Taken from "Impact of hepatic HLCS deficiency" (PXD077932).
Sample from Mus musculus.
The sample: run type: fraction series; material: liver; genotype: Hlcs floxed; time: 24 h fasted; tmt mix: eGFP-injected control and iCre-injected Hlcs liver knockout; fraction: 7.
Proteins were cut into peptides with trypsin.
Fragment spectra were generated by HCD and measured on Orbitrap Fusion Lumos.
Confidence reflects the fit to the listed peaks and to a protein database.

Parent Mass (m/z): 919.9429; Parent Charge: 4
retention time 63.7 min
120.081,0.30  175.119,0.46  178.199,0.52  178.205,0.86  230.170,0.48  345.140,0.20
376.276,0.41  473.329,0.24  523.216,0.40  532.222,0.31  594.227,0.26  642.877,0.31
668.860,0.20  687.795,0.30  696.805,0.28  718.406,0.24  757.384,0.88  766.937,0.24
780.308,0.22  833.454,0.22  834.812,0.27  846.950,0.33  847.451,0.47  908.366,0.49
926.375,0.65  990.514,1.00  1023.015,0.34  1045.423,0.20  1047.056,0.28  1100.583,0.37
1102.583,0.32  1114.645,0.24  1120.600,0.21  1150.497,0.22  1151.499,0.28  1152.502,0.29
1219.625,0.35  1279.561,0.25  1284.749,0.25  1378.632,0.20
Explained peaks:
  757.384 y6
  926.375 b8
  908.366 b8-H2O
  230.170 tag ion
  847.451 y12²⁺ iso1
  175.119 y1
  523.216 b9-H2O²⁺
  846.950 y12²⁺
  532.222 b9²⁺
  642.877 y9²⁺
  120.081 imm F
  687.795 b12-H2O²⁺
  696.805 b12²⁺
  594.227 b6-H2O
  1284.749 y9
  1114.645 y7
  766.937 y11²⁺
  780.308 b7-H2O
  345.140 internal TDQ
  1045.423 b9-H2O
Putative peptide: EGSSHNWQHITDQIGM[+15.9949]FC[+57.0215]FTGLK[+229.1629]PEQVER - 0.90
Formula: C157[13C]4H243N44[15N]O50S2
Mass error: +0.6 ppm
Matched intensity: 51%
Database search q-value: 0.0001
Protein: Aspartate aminotransferase, mitochondrial (Got2, P05202)
Protein positions: 365-393